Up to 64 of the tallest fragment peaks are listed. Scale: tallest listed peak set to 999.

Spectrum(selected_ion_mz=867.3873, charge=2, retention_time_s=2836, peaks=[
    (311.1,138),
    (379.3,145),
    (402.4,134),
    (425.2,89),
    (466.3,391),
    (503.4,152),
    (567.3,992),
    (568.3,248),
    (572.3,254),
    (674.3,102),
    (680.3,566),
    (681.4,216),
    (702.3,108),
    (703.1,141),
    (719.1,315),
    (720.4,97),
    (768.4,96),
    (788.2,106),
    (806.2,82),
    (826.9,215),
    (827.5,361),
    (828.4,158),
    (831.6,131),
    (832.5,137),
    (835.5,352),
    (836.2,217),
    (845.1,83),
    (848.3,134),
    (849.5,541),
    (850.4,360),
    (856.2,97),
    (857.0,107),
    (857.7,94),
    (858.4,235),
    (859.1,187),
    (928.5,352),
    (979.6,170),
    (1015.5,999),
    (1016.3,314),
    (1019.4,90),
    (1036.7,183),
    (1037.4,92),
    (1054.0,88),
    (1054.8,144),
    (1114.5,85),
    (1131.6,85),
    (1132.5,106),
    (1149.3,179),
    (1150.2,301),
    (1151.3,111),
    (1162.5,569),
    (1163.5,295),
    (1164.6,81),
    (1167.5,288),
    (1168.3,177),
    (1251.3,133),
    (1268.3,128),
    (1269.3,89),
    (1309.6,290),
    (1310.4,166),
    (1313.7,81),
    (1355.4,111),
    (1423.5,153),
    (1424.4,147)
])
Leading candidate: M[+15.9949]YNFFSTFITSGM[+15.9949]R, probability 0.99
Chemical formula: C78H112N18O23S2; Calculated monoisotopic mass: 1732.7589 Da; Mass error: +0.7 ppm; From protein: Phospholipid transfer protein (Pltp, P55065); Residues: 164-177; Taxon: Mus musculus; Observed mass: 1732.760 Da; Residues the ladder does not order: M1-Y2, G12-R14
Ions assigned: y3 at 379.3 | y4 at 466.3 | y5 at 567.3 | y6 at 680.3 | y7 at 827.5 | y8 at 928.5 | y9 at 1015.5 | y10 at 1162.5 | y11 at 1309.6 | b2 at 311.1 | b3 at 425.2 | b4 at 572.3 | b5 at 719.1 | b9 at 1167.5 | b5-NH3 at 702.3 | b8-NH3 at 1037.4 | p-H2O^2 at 858.4 | y5 isotope at 568.3 | y6 isotope at 681.4 | y7 isotope at 828.4 | y9 isotope at 1016.3 | y10 isotope at 1163.5 | b9 isotope at 1168.3

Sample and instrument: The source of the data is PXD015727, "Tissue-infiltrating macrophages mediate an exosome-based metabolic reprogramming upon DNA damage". In terms of species, the sample is from Mus musculus. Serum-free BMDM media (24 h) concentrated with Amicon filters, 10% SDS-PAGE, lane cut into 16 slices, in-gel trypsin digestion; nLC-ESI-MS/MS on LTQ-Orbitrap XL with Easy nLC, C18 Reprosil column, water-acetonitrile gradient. The sample: run type: fraction series; material: bone marrow-derived macrophage conditioned medium; medium: serum-free medium; time: 24 hours culture; extract: SDS-PAGE gel slices, in-gel trypsin digest. Digestion enzyme: trypsin. Fragment m/z values are accurate only to about 0.5.